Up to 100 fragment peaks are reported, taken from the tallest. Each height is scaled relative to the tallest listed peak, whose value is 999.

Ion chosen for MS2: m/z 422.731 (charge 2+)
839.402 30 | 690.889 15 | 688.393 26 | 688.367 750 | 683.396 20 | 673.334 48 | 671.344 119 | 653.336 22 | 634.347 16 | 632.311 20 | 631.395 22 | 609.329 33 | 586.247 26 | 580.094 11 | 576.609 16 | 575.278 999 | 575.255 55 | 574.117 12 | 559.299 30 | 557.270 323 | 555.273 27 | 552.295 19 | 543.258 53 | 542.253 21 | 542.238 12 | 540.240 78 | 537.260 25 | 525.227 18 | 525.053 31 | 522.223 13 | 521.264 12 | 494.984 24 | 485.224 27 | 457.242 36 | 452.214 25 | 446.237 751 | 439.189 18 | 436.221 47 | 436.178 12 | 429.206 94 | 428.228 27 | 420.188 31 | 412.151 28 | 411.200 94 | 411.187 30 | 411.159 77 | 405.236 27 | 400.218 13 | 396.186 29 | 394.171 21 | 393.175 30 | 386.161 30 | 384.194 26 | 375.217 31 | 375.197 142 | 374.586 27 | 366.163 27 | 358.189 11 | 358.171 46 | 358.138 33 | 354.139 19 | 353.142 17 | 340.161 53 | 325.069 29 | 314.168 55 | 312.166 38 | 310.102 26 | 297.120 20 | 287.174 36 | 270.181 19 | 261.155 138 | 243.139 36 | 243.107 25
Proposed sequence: GVLEANGGK (confident, 99%)
Mods: none
Monoisotopic mass: 843.4450 Da
Intensity explained: 66%
Bonds covered: 5 of 8
From protein: Small ribosomal subunit protein bS6 (rpsF, Q57ER2)
Protein positions: 28-36
Organism: Brucella abortus
Neutral mass: 843.447 Da
Residues whose order the peaks leave open: G1-V2, G7-K9
Identified fragments:
243.107,internal ANG
261.155,y3
270.181,b3
314.168,internal LEA
358.171,y4-NH3
375.197,y4
429.206,y5-NH3
446.237,y5
557.270,y6-H2O
575.278,y6
671.344,y7-NH3
688.367,y7

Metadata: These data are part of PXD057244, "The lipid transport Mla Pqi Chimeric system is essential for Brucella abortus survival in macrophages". organism=Brucella abortus. Experimental condition: material: cell lysate; extract: Strep-tag affinity pull-down of MpcA (MagStrep XT beads). Peptides were produced with trypsin as the protease. Acquisition instrument: timsTOF Pro.